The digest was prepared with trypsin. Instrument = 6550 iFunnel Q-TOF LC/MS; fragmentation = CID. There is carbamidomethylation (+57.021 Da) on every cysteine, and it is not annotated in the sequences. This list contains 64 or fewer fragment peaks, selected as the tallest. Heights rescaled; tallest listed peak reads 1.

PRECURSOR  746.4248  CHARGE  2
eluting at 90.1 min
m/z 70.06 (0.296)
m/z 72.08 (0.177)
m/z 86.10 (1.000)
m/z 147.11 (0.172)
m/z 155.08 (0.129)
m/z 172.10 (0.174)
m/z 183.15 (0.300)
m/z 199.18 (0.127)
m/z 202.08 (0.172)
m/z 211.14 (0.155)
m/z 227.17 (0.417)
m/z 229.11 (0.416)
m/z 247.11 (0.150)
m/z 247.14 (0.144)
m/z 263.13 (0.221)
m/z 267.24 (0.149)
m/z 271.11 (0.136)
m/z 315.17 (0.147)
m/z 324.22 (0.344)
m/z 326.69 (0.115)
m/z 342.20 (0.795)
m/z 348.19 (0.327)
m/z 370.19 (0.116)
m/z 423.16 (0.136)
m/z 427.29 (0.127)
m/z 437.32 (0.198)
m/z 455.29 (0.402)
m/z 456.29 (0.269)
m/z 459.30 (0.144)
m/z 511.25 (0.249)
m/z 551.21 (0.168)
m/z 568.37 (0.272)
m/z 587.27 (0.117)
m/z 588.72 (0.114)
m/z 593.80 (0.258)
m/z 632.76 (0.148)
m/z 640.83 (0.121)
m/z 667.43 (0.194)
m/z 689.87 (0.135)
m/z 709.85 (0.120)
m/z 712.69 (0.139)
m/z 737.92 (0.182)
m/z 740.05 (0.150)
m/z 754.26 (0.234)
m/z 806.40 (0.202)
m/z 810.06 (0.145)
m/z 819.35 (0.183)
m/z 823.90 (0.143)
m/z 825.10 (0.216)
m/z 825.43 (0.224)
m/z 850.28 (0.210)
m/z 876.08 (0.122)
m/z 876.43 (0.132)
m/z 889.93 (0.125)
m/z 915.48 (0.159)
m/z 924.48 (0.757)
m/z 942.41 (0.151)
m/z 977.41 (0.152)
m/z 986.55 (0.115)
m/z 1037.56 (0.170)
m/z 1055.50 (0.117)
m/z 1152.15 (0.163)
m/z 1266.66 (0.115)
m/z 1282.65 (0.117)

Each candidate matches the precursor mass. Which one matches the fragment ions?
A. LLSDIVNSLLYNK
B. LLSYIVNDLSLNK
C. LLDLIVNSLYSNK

C = LLDLIVNSLYSNK. The b and y ions that match come to 2 for A, 2 for B and 11 for C.

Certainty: 99%
Fragment assignments: 72.08 is imm(V), 86.10 is imm(L/I), 199.18 is a2, 227.17 is b2, 342.20 is b3, 348.19 is y3, 427.29 is a4, 455.29 is b4, 511.25 is y4, 568.37 is b5, 667.43 is b6, 689.87 is y12^2, 737.92 is parent-NH3^2, 825.43 is y7, 924.48 is y8, 1037.56 is y9